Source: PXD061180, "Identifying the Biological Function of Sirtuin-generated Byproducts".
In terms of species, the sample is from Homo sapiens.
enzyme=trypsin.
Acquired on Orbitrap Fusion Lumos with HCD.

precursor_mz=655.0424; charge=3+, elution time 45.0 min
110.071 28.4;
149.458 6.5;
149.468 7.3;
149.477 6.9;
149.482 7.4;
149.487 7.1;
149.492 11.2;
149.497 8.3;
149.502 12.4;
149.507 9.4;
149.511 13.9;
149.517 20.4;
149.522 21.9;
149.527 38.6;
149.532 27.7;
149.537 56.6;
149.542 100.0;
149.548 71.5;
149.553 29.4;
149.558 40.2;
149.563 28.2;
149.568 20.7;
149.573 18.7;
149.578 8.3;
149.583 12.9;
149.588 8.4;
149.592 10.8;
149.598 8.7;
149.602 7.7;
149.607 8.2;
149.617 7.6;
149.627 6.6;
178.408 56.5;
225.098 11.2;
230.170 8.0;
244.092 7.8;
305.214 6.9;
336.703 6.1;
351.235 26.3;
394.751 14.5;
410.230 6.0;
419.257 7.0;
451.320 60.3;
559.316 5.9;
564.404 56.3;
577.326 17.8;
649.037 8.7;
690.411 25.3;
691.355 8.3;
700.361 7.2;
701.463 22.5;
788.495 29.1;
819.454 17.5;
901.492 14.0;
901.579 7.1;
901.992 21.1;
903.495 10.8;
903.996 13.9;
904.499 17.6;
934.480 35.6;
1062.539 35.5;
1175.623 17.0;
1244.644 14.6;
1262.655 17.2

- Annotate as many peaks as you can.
  y1 +K[+304.2071] 451.32, y2 +L 564.40, y3 +H 701.46, y3 2+ 351.24, y4 +S 788.50, y4 2+ 394.75, y5 +L 901.58, b1 +[+304.2071]-N 419.26, b3 +GT 577.33, b4 +L 690.41, b5 +E 819.45, b6 +D 934.48, b7 +Q 1062.54, b8 +L 1175.62, b9 +S 1262.66, b10 2+ +H 700.36, b3-H2O 559.32, b9-H2O 1244.64, b10-H2O 2+ 691.36, precursor-H2O 3+ 649.04, imm(H) 110.07, tag ion 305.21

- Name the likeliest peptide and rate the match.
  [+304.2071]-NGTLEDQLSHLK[+304.2071] - 99%

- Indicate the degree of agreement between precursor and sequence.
  Theory gives m/z 655.0417; the error is then +1.1 ppm.

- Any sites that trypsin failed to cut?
  It has none.

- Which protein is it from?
  Alpha-actinin-4 (ACTN4, O43707), residues 680 to 691.